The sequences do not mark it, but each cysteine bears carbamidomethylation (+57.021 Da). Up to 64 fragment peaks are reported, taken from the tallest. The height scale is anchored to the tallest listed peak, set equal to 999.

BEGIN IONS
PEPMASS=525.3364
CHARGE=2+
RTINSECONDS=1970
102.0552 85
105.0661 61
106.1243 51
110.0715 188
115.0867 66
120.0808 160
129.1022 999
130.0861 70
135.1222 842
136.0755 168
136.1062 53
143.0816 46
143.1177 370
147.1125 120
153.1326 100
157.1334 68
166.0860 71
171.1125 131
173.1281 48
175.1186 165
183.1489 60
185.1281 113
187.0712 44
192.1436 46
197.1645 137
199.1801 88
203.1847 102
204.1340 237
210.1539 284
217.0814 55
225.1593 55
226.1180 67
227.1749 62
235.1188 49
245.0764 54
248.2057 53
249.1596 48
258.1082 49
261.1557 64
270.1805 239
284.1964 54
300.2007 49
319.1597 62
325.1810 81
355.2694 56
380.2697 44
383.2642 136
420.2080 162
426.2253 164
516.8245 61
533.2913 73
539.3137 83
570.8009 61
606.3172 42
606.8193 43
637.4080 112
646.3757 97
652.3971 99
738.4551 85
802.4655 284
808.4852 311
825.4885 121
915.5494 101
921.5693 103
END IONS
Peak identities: y1 +K(+6) 153.1326 | y2 +G 210.1539 | y3 +D 325.1810 | y7 802.4655 | y8 +I 915.5494 | b2 +K(+6)I 248.2057 | y1-H2O 135.1222 | y1-NH3 136.1062 | y2-H2O 192.1436 | p-NH3^2 516.8245
Candidates, best first:
1. K(+6)IMR(+6)ALDGK(+6), probability 75%
Measured neutral mass: 1048.658 Da

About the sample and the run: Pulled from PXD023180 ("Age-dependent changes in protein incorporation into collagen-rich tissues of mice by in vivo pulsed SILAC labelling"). Sample: Mus musculus. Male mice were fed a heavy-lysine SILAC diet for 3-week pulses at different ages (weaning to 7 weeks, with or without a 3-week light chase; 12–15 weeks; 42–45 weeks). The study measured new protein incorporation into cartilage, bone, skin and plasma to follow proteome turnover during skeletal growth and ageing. Conditions of this sample: treatment: pulsed SILAC heavy lysine diet. Enzyme: trypsin. Acquired with HCD fragmentation.